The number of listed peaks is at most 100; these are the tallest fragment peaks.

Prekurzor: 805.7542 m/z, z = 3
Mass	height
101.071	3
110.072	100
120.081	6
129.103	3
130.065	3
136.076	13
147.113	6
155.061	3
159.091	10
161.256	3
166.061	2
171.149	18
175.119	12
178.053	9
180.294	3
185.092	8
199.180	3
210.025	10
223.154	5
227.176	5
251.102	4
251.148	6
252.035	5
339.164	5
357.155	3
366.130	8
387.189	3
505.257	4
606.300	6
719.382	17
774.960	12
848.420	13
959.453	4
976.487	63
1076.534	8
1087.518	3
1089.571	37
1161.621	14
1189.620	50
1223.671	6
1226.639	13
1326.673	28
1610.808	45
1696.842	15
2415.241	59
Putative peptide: VVQEDRFTTIHIQELTC(+57.02)VAR [high, 90%]
Chemical formula: C104H171N31O33S; Calculated monoisotopic mass: 2414.2376 Da; Backbone bonds with an ion: 9 of 19; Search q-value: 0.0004; Observed mass: 2414.241 Da; Residues whose order the peaks leave open: V1-T9, C17-A19
Ion assignments: 101.07 is imm(Q) | 110.07 is imm(H) | 120.08 is imm(F) | 171.15 is a2+ | 175.12 is y1+ | 223.15 is internal IH-CO | 251.15 is internal IH | 505.26 is y4+ | 606.30 is y5+ | 719.38 is y6+ | 848.42 is y7+ | 959.45 is y8-NH3+ | 976.49 is y8+ | 1076.53 is b9+ | 1089.57 is y9+ | 1161.62 is a10+ | 1189.62 is b10+ | 1226.64 is y10+ | 1326.67 is b11+ | 1696.84 is b14+ | 2415.24 is p+

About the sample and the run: The protease here was trypsin. The instrument used was Orbitrap Fusion. Multiply charged fragments may be listed at their singly charged m/z, since the data were charge-deconvoluted.